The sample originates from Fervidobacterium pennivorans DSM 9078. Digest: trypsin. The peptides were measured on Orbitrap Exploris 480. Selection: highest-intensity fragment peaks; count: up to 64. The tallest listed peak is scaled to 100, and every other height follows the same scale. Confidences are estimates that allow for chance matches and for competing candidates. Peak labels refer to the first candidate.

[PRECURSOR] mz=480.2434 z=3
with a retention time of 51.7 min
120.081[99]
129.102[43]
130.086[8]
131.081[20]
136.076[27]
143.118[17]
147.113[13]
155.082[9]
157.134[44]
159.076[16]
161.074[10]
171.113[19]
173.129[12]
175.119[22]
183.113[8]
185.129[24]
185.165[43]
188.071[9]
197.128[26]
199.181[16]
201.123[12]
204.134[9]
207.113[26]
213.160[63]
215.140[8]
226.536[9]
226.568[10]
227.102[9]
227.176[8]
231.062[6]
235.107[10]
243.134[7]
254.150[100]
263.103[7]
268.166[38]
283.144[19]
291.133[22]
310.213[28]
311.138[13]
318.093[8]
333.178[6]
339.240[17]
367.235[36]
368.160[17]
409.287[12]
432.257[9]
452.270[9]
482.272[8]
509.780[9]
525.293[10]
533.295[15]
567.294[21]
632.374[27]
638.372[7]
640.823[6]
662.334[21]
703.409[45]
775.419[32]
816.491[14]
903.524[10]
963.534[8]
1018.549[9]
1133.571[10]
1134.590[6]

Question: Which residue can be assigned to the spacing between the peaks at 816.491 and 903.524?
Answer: Delta = 87.033; match: serine (S) (residue mass 87.032).

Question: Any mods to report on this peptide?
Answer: The answer is yes: deamidation on N5.

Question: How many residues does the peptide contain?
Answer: It has 13 residues.

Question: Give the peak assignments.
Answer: y1 +R = 175.119, y3 +KE = 432.257, y5 +SL = 632.374, y6 +A = 703.409, y7 +L = 816.491, y8 +S = 903.524, y8^2 = 452.270, y9 +N[Deamidated] = 1018.549, y9^2 = 509.780, y10 +D = 1133.571, y10^2 = 567.294, y11^2 +F = 640.823, b2 +AS = 159.076, a2 = 131.081, int(DN[Deamidated]S) = 318.093, immonium F = 120.081

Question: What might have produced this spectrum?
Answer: ASFDN[Deamidated]SLASLKER, 99%

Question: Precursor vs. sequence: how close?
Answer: The calculated m/z comes out at 480.2439, for an error of -1.1 ppm.

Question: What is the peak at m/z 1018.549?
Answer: m/z 1018.549 is identified as y9, representing the last 9 residues (NSLASLKER), charge 1+.